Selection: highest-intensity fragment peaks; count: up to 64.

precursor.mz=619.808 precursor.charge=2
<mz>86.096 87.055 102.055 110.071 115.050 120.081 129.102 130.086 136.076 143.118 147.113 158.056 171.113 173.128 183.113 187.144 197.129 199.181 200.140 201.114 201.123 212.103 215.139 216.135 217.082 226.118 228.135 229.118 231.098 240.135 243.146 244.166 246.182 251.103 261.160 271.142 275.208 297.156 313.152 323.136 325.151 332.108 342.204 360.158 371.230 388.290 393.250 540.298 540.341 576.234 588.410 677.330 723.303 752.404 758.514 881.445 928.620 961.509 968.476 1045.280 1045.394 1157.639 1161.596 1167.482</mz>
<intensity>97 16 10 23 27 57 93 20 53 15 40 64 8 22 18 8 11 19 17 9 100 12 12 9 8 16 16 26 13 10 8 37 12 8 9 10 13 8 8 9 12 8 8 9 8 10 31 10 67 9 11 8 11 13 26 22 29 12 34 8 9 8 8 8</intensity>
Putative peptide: [Acetyl]-NLSEDMIFVK with an M+1 precursor, 65%; alternatively [Acetyl]-N[Deamidated]LSEDMIFVK, 25%
Measured neutral mass: 1237.601 Da (M+1 peak)
Fragment ions, taking the likeliest candidate: 147.113 [y1], 246.182 [y2], 393.250 [y3], 752.404 [y6], 881.445 [y7], 968.476 [y8], 129.102 [y1-H2O], 130.086 [y1-NH3], 332.108 [internal-SED], 360.158 [internal-DMI], 86.096 [imm L/I], 87.055 [imm N], 102.055 [imm E], 120.081 [imm F]

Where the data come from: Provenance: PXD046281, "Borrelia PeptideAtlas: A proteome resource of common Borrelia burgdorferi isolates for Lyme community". Organism of origin: Borreliella burgdorferi. Experimental condition: run type: fraction series; strain: B31-5A4; extract: total proteome, high pH reversed-phase fractionation; fraction: fraction 11.